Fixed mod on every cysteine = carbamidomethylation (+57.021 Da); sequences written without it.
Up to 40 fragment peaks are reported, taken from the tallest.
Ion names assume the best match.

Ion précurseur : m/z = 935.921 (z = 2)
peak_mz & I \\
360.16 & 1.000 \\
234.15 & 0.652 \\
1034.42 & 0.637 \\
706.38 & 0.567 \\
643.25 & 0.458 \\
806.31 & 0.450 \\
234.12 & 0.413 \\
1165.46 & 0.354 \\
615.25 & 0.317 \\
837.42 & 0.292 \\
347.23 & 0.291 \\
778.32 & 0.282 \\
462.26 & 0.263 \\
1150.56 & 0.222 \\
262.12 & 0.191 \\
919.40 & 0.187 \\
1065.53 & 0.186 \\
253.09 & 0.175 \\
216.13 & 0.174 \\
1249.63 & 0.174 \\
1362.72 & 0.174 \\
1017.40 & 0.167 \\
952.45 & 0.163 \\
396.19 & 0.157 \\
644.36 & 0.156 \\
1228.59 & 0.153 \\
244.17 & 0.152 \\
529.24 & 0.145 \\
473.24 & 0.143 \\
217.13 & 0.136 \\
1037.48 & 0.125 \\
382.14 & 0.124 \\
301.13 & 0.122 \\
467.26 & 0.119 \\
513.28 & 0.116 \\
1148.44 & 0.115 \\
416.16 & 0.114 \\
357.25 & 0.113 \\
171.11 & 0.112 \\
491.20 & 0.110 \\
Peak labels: {"y2": 234.15, "y3": 347.23, "y4": 462.26, "y6": 706.38, "y7": 837.42, "y8": 952.45, "y9": 1065.53, "y10": 1228.59, "b2": 262.12, "b5": 643.25, "b6": 806.31, "b7": 919.40, "b8": 1034.42, "b9": 1165.46, "y2-H2O": 216.13, "b8-NH3": 1017.40, "b9-NH3": 1148.44, "a2": 234.12, "a5": 615.25, "a6": 778.32, "int(DH)": 253.09, "int(HY)": 301.13, "int(PFD)": 360.16, "int(EDH)": 382.14, "int(DHY)": 416.16, "int(PFDL)": 473.24, "int(DMPF)": 491.20, "int(DHYI)": 529.24}
Ranked matches:
  NFEDHYIDMPFDLSK (0.99)
Modifications: none; Formula: C85H119N19O27S; Calculated monoisotopic mass: 1869.8244 Da; Matched intensity: 82%; Bonds covered: 9 of 14; From protein: Lon protease (lon, Q8RHK0); Residues: 444-458; Species: Fusobacterium nucleatum; Observed mass: 1869.827 Da

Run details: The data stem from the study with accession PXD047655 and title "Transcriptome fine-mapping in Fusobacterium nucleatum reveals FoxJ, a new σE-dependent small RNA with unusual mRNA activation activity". The sample originates from Fusobacterium nucleatum subsp. nucleatum ATCC 23726. Sample details: strain: ATCC 23726; material: cells; genome: NZ_CP028109.1. Cleaved with trypsin. Mass spectrometer Orbitrap Fusion, fragmentation HCD.